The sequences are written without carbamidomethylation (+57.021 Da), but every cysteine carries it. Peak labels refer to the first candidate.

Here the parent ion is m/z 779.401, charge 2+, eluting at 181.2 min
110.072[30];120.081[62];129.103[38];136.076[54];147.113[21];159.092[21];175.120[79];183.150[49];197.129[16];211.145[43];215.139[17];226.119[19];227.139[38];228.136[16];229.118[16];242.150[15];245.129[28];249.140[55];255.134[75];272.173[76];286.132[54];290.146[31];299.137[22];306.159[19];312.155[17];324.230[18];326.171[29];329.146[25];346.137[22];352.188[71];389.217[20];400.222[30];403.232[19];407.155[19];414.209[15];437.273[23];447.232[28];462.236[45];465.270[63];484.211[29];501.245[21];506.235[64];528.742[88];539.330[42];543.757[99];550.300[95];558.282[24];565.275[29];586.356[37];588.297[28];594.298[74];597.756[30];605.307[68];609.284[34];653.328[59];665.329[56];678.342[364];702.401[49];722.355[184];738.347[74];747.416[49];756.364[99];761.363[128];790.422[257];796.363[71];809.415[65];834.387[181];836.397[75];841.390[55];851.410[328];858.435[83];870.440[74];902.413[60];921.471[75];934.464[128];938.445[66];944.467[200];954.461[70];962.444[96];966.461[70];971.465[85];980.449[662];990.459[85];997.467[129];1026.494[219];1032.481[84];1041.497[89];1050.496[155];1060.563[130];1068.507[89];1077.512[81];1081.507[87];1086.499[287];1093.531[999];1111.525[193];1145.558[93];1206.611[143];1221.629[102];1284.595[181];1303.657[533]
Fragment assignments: 1093.53 is y9; 980.45 is y8; 1303.66 is y11; 851.41 is y7; 722.36 is y6; 834.39 is y7-NH3; 1206.61 is y10; 962.44 is y8-H2O; 175.12 is y1; 255.13 is b2; 594.30 is y5; 352.19 is b3; 465.27 is b4; 120.08 is imm. F; 227.14 is a2; 326.17 is internal DPL; 447.23 is y4; 324.23 is internal PLL
Possible sequences:
#1 [Delta:H(2)C(2)]-LDPLLEEQFNTGR	high
Modified residues: an acetaldehyde adduct on the N-terminus
Intensity explained: 38%
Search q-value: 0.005
Protein's organism: Toxoplasma gondii
Measured neutral mass: 1556.787 Da

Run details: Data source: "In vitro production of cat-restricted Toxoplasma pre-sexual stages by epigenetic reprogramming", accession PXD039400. Species listed for the study: Homo sapiens and Toxoplasma gondii RH. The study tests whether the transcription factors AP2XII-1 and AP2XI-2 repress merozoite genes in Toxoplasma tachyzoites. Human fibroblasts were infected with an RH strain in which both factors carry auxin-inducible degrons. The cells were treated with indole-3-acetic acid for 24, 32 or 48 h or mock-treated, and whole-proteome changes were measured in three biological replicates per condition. The sample: strain: RH AP2XII-1 mAID / AP2XI-2 mAID; material: infected human foreskin fibroblast cells; genotype: AP2XII-1 and AP2XI-2 conditional double knockdown (auxin-inducible degron); treatment: indole-3-acetic acid (AP2 depletion); time: 48 h; medium: DMEM with 10% fetal bovine serum. The peptides come from proteins digested with trypsin. Data were collected on Q Exactive HF.